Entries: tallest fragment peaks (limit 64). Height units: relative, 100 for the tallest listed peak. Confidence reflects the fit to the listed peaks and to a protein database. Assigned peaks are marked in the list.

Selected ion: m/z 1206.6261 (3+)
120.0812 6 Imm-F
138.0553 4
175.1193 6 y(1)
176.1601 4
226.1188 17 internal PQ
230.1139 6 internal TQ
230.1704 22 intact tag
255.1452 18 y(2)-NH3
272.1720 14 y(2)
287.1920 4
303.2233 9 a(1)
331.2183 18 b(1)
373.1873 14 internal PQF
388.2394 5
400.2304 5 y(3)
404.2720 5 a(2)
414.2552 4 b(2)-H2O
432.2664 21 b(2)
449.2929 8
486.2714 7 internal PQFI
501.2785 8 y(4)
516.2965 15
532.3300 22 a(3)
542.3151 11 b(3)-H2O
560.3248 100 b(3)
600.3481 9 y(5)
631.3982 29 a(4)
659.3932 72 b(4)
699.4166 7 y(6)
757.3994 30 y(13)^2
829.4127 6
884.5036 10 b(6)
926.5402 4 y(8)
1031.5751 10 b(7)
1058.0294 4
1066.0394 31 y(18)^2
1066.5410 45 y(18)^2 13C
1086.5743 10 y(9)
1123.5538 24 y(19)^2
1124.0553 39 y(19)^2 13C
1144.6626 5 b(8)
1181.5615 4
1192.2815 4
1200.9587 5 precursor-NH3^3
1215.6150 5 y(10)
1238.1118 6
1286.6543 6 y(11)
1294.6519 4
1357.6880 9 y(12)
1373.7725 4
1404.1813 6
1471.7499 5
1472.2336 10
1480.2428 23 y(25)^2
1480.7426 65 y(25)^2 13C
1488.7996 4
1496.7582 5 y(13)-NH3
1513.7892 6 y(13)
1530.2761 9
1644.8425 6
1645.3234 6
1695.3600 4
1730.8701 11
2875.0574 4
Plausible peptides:
- [TMT6plex]-TTQVPQFILDDFIQNDRAAEC[Carbamidomethyl]NIVVTQPR, 0.99
Mods: a TMT 6/10/11-plex tag on the N-terminus and carbamidomethylation on C21 | Chemical formula: C155[13C]4H254N43[15N]O50S | Cleavages seen: 21 of 28 | Protein match: ATP-dependent RNA helicase A (DHX9, Q08211) | Position in protein: 418-446 | Observed mass: 3616.856 Da

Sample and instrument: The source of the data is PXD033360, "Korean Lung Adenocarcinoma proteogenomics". The sample was sourced from Homo sapiens. Sample details: material: lung tissue; clinical group: never-smoker lung adenocarcinoma without EGFR or ALK alteration; extract: tryptic peptides, high-pH reversed-phase fraction, global proteome; fraction: 18. Digestion protease: trypsin. Spectra were acquired by HCD fragmentation; the instrument was Q Exactive.